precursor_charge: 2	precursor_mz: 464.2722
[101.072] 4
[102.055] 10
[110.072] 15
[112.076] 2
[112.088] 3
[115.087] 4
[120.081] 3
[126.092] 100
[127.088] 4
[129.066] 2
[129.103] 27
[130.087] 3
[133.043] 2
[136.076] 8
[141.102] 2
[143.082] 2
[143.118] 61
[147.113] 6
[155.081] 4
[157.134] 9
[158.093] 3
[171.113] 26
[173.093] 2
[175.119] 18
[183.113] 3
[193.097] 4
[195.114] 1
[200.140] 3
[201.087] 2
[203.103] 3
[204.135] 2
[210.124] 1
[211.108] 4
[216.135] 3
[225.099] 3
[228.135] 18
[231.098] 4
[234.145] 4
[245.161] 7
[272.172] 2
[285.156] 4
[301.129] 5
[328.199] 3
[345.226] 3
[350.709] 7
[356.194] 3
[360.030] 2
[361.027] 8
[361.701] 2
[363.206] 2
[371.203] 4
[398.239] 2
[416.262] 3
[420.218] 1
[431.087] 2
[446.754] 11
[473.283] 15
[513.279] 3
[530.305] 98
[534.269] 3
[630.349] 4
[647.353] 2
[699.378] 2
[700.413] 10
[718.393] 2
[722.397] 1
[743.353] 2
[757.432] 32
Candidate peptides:
- NVALGNAIR (confidence 40%)
Observed mass: 926.530 Da
Peak labels:
m/z 112.088: immonium R-NH3
m/z 158.093: y1-NH3
m/z 175.119: y1
m/z 285.156: b3
m/z 356.194: internal ALGN
m/z 398.239: b4
m/z 473.283: y4
m/z 513.279: y5-NH3
m/z 530.305: y5

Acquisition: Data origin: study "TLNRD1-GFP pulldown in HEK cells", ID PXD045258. Sample: Homo sapiens. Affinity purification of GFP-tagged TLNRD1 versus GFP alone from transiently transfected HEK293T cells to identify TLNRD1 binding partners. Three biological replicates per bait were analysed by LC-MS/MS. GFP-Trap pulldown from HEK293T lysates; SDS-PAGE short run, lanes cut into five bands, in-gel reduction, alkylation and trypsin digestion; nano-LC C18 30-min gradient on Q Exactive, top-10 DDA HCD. Experimental condition: strain: HEK293T; material: cell lysate; genotype: transient expression of GFP-TLNRD1; treatment: GFP-TLNRD1 bait; medium: DMEM with 10% fetal bovine serum; extract: GFP-Trap pulldown. Protease for the digest: trypsin. The mass spectrometer used was Orbitrap Fusion Lumos, with HCD as the fragmentation method.